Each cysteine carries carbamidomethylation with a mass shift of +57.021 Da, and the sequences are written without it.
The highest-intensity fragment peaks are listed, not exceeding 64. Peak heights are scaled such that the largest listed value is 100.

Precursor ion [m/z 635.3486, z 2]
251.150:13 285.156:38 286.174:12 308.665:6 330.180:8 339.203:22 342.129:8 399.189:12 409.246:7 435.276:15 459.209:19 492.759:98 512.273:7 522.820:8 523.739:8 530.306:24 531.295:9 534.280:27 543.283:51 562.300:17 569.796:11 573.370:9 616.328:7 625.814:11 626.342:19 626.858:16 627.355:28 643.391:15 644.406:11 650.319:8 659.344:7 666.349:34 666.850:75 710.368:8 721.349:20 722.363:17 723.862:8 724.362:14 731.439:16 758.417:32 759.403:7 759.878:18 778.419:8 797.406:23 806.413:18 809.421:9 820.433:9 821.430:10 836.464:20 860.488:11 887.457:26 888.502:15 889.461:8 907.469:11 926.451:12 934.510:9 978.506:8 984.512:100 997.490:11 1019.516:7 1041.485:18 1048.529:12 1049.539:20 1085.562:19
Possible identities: {"IATPEDIANAVR": 0.90}
Modifications: none
Chemical formula: C54H92N16O19
Error: +8.0 ppm
Cleavages seen: 6 of 11
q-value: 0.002
Protein match: 2,3-dihydro-2,3-dihydroxybenzoate dehydrogenase (MXAN_3647, Q1D689)
Residues: 221-232
Order not shown by the fragments: I1-A2, A8-R12
Assignments:
285.156	int. NAV
286.174	b3
342.129	int. PED
399.189	int. ATPE
492.759	y9²⁺
512.273	b5
530.306	y5
534.280	y10-H2O²⁺
543.283	y10²⁺
569.796	y11-H2O²⁺
626.342	prec-H2O²⁺
643.391	y6
722.363	b7-H2O
758.417	y7
887.457	y8
984.512	y9
1085.562	y10
Probable co-eluting peptide: YRLEPFTAESTEAYVK [z=3] - y3 409.246, b4 562.300, y6 710.368, y7 797.406, b7 907.469, y8 926.451, b8 978.506, y9 997.490

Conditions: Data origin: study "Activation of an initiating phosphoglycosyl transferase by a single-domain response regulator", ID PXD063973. Origin (species): Myxococcus xanthus DK 1622. Cells grown exponentially in 1% CTT broth; whole-cell SLS lysis, trypsin digest and DIA, or biotin labelling, streptavidin pull-down and on-bead digest with DDA; nanoLC C18, Orbitrap Exploris 480, HCD. The sample: strain: DK1622 background; material: cells. Cleavage enzyme: trypsin. Mass spectrometer Orbitrap Exploris 480, fragmentation HCD.